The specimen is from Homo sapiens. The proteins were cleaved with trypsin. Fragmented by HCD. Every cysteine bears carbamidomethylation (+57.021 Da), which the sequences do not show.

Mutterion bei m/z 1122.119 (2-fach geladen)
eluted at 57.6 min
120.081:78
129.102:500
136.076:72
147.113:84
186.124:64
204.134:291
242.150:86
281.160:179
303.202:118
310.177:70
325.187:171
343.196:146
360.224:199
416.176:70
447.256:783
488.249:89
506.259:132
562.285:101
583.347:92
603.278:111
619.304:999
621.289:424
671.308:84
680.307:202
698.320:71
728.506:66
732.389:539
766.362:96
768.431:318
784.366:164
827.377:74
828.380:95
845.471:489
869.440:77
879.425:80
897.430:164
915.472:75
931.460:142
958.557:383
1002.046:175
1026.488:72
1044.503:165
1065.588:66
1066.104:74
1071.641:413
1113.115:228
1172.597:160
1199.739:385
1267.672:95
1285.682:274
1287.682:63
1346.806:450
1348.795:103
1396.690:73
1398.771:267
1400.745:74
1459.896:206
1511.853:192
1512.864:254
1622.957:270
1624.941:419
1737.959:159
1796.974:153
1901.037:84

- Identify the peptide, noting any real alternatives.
  (+42.01)-AKTYDYLFKLLLIGDSGVGK
P(correct): 0.99

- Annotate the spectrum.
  [(619.304, "y7"), (447.256, "y5"), (732.389, "y8"), (129.102, "y1-18"), (845.471, "y9"), (1346.806, "y13"), (621.289, "b5"), (1624.941, "b13"), (1071.641, "y11"), (1199.739, "y12"), (958.557, "y10"), (204.134, "y2"), (1285.682, "b10"), (1622.957, "y15"), (1398.771, "b11"), (1512.864, "b12 isotope"), (1113.115, "precursor-18^2"), (1459.896, "y14"), (360.224, "y4"), (1511.853, "b12"), (325.187, "b3-18"), (1044.503, "b8"), (897.430, "b7"), (1172.597, "b9"), (1796.974, "b15"), (343.196, "b3"), (506.259, "b4"), (303.202, "y3"), (603.278, "b5-18"), (562.285, "y6"), (1267.672, "b10-18"), (488.249, "b4-18"), (242.150, "b2"), (147.113, "y1"), (1901.037, "y17"), (879.425, "b7-18"), (120.081, "imm F"), (869.440, "a7"), (1026.488, "b8-18"), (136.076, "imm Y"), (1065.588, "y19^2"), (186.124, "y2-18")]

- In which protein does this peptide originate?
  Ras-related protein Rab-8A (RAB8A, P61006), residues 2 to 21; number of other genes with the same peptide: 1.

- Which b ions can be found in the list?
  b2, b3, b4, b5, b7, b8, b9, b10, b11, b12, b13 and b15.

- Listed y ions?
  y1, y2, y3, y4, y5, y6, y7, y8, y9, y10, y11, y12, y13, y14, y15, y17 and y19.

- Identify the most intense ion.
  m/z 619.304 is identified as y7, representing the last 7 residues (GDSGVGK), charge 1+.